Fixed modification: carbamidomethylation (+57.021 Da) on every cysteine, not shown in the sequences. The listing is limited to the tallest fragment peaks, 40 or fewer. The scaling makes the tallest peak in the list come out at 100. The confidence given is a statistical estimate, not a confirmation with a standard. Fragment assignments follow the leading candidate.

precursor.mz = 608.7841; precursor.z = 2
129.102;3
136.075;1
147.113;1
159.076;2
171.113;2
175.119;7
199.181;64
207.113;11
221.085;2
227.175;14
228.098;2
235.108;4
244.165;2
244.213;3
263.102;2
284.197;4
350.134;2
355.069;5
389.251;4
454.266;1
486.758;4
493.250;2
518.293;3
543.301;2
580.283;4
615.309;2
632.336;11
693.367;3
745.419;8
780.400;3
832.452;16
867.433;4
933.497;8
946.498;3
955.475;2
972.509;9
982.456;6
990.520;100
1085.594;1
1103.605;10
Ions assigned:
175.119 → y1 +R
493.250 → y4 +GNF
580.283 → y5 +S
693.367 → y6 +I
780.400 → y7 +S
867.433 → y8 +S
982.456 → y9 +D
235.108 → b2 +SF
350.134 → b3 +D
207.113 → a2
Likeliest peptide: SFDSSISGNFR (90%)
Formula: C52H77N15O19; Monoisotopic mass: 1215.5520 Da; Bonds covered: 7 of 10; Precursor neutral mass: 1215.554 Da; Residues the ladder does not order: S1-F2, G8-F10
Another precursor seems to contribute: IIGTSLNETLR, 2+, precursor 608.85. Ions: b2 227.175, b3 284.197, y3 389.251, y4 518.293, y5 632.336, y6 745.419, y7 832.452, y8 933.497, y9 990.520, y10 1103.605

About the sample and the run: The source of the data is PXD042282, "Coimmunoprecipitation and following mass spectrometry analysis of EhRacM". Taxon: Entamoeba histolytica HM-1:IMSS. Recorded for this sample: strain: HM-1:IMSS; material: trophozoites; genotype: HA-EhRacM overexpression; treatment: DSP crosslinking; medium: BIS medium; extract: anti-HA co-immunoprecipitation eluate. The digestion used trypsin. Instrument for these spectra: Orbitrap Fusion Lumos.